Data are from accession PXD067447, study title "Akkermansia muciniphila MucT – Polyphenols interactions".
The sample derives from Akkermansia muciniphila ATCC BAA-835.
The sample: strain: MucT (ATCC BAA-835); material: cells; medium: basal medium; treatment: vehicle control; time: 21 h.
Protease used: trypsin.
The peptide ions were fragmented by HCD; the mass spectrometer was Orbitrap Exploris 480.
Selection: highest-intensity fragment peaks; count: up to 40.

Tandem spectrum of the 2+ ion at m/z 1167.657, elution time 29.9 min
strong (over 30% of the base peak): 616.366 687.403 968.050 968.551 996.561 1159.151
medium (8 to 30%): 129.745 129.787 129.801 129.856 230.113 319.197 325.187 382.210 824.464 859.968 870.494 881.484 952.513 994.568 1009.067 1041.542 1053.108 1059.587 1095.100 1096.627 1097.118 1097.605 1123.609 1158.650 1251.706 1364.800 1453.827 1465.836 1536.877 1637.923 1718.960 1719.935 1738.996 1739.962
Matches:
* AASIGPVTTATLKELGHAPSITAK, probability 0.99
Theoretical neutral mass: 2333.2955 Da | Backbone bonds with an ion: 16 of 23 | Organism: Akkermansia muciniphila | Measured neutral mass: 2333.299 Da | Order not shown by the fragments: P6-T8, P19-I21, T22-K24
What each peak is: y6 at 616.366; p-NH3++ at 1159.151; y20++ at 996.561; y19++ isotope at 968.551; y7 at 687.403; y19++ at 968.050; y9 at 881.484; p-H2O++ at 1158.650; y11 at 1123.609; y12 at 1251.706; y10 at 994.568; b18 at 1718.960; b3 at 230.113; y21++ at 1053.108; y22++ at 1096.627; y3 at 319.197; y8 at 824.464; y14 at 1465.836; y15 at 1536.877; y16 at 1637.923; b4-H2O at 325.187; y13 at 1364.800; b15 at 1453.827; b11-H2O at 952.513; b18++ at 859.968; b5-H2O at 382.210